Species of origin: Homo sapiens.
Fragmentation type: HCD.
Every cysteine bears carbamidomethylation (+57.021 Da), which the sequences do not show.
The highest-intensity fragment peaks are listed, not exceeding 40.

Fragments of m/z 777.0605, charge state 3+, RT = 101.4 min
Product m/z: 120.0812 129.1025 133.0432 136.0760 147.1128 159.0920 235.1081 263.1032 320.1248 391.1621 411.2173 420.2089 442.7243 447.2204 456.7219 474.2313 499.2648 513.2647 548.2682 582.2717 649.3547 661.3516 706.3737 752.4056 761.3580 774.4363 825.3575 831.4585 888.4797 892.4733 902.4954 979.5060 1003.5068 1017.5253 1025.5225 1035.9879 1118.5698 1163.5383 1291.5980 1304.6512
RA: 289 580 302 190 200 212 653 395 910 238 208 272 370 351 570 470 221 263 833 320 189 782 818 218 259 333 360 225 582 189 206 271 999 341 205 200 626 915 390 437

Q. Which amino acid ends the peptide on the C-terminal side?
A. Lysine [K].

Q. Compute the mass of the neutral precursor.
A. The calculation (m/z − 1.00728) × 3 returns 2328.160 Da.

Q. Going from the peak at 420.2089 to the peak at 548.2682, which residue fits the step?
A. The residue matching the gap of 128.0593 is glutamine (Q), residue mass 128.0586.

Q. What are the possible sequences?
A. KLQSGTHCLWTDQLLQGSEK
ID confidence: 0.99

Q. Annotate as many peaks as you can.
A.
147.1128: y1
420.2089: y4
548.2682: y5
661.3516: y6
774.4363: y7
902.4954: y8
1017.5253: y9
1118.5698: y10
1304.6512: y11
752.4056: b7
456.7219: b8(2+)
1025.5225: b9
513.2647: b9(2+)
129.1025: y1-H2O
1035.9879: y18-NH3(2+)
133.0432: immonium C(cam)
159.0920: immonium W

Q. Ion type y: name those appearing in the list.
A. y1, y4, y5, y6, y7, y8, y9, y10 and y11.

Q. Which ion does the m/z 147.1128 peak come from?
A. Peak at m/z 147.1128, assigned y1: the last residue (K), charge 1+.

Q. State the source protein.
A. Metalloproteinase inhibitor 1 (TIMP1, P01033), residues 161 to 180.

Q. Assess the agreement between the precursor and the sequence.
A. Theoretical m/z 777.0584; mass error +2.8 ppm.